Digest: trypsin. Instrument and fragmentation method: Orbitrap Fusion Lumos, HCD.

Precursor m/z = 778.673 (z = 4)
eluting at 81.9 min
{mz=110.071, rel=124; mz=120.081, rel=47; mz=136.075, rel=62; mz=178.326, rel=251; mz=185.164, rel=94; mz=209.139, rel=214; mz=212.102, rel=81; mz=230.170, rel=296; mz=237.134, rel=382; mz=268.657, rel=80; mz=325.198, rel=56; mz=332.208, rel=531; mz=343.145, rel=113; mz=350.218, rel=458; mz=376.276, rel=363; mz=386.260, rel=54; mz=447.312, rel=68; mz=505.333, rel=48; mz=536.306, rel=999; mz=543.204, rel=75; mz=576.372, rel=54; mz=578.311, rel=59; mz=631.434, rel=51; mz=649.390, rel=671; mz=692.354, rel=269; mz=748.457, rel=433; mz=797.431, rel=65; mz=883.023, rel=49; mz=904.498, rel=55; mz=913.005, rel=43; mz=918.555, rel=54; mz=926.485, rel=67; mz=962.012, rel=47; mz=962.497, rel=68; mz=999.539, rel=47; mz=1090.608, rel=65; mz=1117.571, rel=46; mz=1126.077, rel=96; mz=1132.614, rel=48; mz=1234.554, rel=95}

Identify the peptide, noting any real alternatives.
1. HVIPMNPNTDDLFK[TMT6plex]AVGDGIVLC[Carbamidomethyl]K[TMT6plex], secure

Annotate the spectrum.
376.276 y1; 536.306 y2; 268.657 y2 2+; 649.390 y3; 325.198 y3 2+; 748.457 y4; 918.555 y6; 1090.608 y8; 883.023 y12 2+; 237.134 b2; 350.218 b3; 578.311 b5; 692.354 b6; 1234.554 b11; 926.485 b14 2+; 1126.077 b19 2+; 332.208 b3-H2O; 209.139 a2; 212.102 NP internal; 343.145 PMN internal; 505.333 FK[TMT6plex] internal; 543.204 PNTDD internal; 576.372 FK[TMT6plex]A internal; 110.071 immonium H; 120.081 immonium F; 230.170 intact tag

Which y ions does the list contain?
y1, y2, y3, y4, y6, y8 and y12.